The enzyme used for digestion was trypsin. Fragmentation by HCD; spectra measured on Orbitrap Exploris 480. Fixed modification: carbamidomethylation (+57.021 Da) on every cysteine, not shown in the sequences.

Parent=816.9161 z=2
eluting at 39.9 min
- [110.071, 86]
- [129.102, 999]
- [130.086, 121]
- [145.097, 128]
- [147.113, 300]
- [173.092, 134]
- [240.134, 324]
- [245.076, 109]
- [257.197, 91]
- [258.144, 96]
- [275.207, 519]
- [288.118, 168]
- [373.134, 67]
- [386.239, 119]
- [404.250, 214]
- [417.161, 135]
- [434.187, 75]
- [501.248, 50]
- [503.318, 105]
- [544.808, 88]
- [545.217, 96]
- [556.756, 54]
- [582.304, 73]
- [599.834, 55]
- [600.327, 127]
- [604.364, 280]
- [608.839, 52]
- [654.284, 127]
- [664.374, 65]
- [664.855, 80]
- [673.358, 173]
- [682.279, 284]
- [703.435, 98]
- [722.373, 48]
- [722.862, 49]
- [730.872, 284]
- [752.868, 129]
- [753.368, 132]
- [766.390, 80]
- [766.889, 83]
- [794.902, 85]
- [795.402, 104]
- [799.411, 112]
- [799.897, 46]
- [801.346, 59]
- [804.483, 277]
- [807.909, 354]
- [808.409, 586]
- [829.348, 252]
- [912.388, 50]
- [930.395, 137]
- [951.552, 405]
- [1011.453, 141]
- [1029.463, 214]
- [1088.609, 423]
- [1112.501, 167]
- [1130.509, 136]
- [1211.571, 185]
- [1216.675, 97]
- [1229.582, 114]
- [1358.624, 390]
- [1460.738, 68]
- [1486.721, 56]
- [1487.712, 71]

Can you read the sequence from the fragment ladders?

The precursor, m/z 816.9161 with charge state 2+, has neutral mass 1631.818 Da.

Reading the y ions from the C-terminus, with water plus a proton (19.018) as the start:
y1 147.113: +128.095 = K
y2 275.207: +128.094 = K
y3 404.250: +129.043 = E
y4 503.318: +99.068 = V
y5 604.364: +101.046 = T
y6 703.435: +99.071 = V
y7 804.483: +101.048 = T
y8 951.552: +147.069 = F
y9 1088.609: +137.057 = H
y10 1216.675: +128.066 = Q
y12 1460.738: +244.063 = a gap that could be D + E
From the last y ion to the whole peptide (MH+): 172.09 = a gap that could be A + T

Series: b; read from: N-terminus; start: a proton (1.007):
b2 173.092: +172.085 = a gap that could be A + T
b3 288.118: +115.026 = D
b4 417.161: +129.043 = E
b5 545.217: +128.056 = Q
b6 682.279: +137.062 = H
b7 829.348: +147.069 = F
b8 930.395: +101.047 = T
b9 1029.463: +99.068 = V
b10 1130.509: +101.046 = T
b11 1229.582: +99.073 = V
b12 1358.624: +129.042 = E
b13 1486.721: +128.097 = K
The gap from the last b ion to the whole peptide (MH+, less water) is 128.09, which corresponds to K

Combined: <172.085>DEQHFTVTVEKK. These steps give only the mass of each gap.

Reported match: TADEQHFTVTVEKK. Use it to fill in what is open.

TA weighs 172.085, for the gap of 172.085.
The peptide's calculated mass is 1631.816 Da.

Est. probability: 99%
Identified fragments: y1-H2O = 129.102, prec-NH3^2 = 808.409, y2 = 275.207, y9 = 1088.609, y8 = 951.552, b12 = 1358.624, prec-H2O^2 = 807.909, internal EK-H2O = 240.134, y1 = 147.113, b6 = 682.279, y12^2 = 730.872, y5 = 604.364, y7 = 804.483, b7 = 829.348, y3 = 404.250, b9 = 1029.463, b11-H2O = 1211.571, y11^2 = 673.358, b3 = 288.118, b10-H2O = 1112.501, b9-H2O = 1011.453, b8 = 930.395, b10 = 1130.509, b4 = 417.161, b2 = 173.092, a2 = 145.097, a6 = 654.284, y10-NH3^2 = 600.327, y1-NH3 = 130.086, y3-H2O = 386.239, b11 = 1229.582, internal DE = 245.076, y4 = 503.318, y6 = 703.435, y10 = 1216.675, b5 = 545.217, internal EK = 258.144, y2-H2O = 257.197, y9^2 = 544.808, H immonium = 110.071, y13^2 M+1 = 766.889, y13^2 = 766.390, y12 = 1460.738, internal DEQ = 373.134, b13 = 1486.721, y10-H2O^2 = 599.834, b10-H2O^2 = 556.756, y10^2 = 608.839, b8-H2O = 912.388